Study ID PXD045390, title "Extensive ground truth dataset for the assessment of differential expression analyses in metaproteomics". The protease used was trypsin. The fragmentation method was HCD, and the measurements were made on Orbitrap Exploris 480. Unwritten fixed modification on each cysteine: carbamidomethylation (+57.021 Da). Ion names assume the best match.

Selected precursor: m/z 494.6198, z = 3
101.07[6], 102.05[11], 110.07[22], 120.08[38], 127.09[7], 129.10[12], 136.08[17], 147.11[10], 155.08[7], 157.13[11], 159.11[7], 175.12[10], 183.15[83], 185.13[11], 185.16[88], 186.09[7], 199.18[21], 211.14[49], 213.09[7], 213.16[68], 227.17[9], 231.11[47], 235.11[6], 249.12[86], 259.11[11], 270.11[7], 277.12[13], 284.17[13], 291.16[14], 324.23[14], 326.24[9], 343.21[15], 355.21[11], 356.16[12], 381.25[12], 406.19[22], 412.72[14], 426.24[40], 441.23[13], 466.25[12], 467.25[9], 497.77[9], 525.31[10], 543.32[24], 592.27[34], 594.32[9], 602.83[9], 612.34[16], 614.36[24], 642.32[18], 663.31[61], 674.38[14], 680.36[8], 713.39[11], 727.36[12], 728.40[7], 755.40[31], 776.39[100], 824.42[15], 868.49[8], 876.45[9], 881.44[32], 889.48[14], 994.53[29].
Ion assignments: 102.05 immonium E, 175.12 y1, 343.21 y3, 525.31 y5-H2O, 543.32 y5, 614.36 y6, 642.32 b6, 755.40 b7, 868.49 b8
Interpretation: VDRAEAILASLPAR (confidence 90%)
Modifications: none | Theoretical neutral mass: 1480.8362 Da | Precursor mass error: +0.9 ppm | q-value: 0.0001 | Measured neutral mass: 1480.838 Da
Apparently also in the isolation window: EFPILGPDSVAAHK [z=3] - 147.11 y1, 277.12 b2, 355.21 y3, 426.24 y4, 612.34 y6, 824.42 y8, 881.44 y9, 994.53 y10